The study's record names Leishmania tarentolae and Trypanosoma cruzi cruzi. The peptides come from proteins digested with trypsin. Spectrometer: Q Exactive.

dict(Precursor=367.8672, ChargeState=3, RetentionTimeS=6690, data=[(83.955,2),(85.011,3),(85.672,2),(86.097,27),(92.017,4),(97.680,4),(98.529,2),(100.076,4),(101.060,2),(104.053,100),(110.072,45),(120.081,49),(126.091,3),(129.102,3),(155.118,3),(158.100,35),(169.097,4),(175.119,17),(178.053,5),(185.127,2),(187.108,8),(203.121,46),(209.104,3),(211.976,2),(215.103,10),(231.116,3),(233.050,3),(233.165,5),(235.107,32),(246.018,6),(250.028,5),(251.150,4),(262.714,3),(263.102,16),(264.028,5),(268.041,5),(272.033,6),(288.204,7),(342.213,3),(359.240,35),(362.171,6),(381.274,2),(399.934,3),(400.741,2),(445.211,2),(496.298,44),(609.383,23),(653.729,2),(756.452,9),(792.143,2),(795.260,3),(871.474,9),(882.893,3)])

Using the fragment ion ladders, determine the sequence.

Neutral mass 1100.580 Da (precursor m/z 367.8672, 3+).

For the y series, read from the C-terminus and start from water plus a proton (19.018):
y1 175.119: +156.101 = R
y2 288.204: +113.085 = L/I
y3 359.240: +71.036 = A
y4 496.298: +137.058 = H
y5 609.383: +113.085 = L/I
y6 756.452: +147.069 = F
y7 871.474: +115.022 = D
Gap from the last y ion to MH+: 230.11 = a gap, perhaps M + V

Combined: {230.11}DFLHALR. These steps give only the mass of each gap. Any L could be I.

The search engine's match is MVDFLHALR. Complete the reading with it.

230.11 Da is MV, whose residues add up to 230.109.
Whole peptide: calculated 1100.580 Da, measured 1100.580.

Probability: 99%
Peak labels: immonium L/I 86.097 | immonium M 104.053 | immonium H 110.072 | immonium F 120.081 | y1 175.119 | AL internal 185.127 | VD-CO internal 187.108 | a2 203.121 | HA internal 209.104 | VD internal 215.103 | b2 231.116 | DF-CO internal 235.107 | LH internal 251.150 | DF internal 263.102 | y2 288.204 | y3-NH3 342.213 | y3 359.240 | VDF internal 362.171 | y4 496.298 | y5 609.383 | y6 756.452 | y7 871.474